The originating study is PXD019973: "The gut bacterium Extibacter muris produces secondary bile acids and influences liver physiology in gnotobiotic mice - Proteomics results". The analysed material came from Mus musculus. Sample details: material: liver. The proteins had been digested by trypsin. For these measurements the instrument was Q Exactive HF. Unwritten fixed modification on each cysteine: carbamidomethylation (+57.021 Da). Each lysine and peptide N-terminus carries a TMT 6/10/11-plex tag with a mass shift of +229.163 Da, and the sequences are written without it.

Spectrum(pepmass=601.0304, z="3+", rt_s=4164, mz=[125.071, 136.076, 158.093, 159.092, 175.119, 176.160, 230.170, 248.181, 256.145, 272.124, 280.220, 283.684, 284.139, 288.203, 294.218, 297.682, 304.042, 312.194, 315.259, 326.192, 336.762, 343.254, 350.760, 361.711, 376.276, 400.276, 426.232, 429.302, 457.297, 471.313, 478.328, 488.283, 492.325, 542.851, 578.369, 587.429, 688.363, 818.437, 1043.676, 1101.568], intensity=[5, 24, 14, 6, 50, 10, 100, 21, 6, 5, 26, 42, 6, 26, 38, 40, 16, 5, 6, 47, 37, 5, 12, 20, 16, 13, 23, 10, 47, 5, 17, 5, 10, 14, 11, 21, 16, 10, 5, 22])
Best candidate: KIPWTAAASELR
Reliability: confident
Elemental formula: C77[13C]8H139N19[15N]2O21; Error: +1.7 ppm; Explained intensity: 41%; Backbone bonds with an ion: 7 of 11; Source protein: SRA stem-loop-interacting RNA-binding protein, mitochondrial (Slirp, Q9D8T7); Species: Mus musculus
Ion assignments: 175.119: y1, 288.203: y2, 818.437: y8, 1101.568: y10, 587.429: b1, 294.218: b1^2+, 350.760: b2^2+, 492.325: b4^2+, 542.851: b5^2+, 578.369: b6^2+, 158.093: y1-NH3, 159.092: W immonium, 230.170: cleaved tag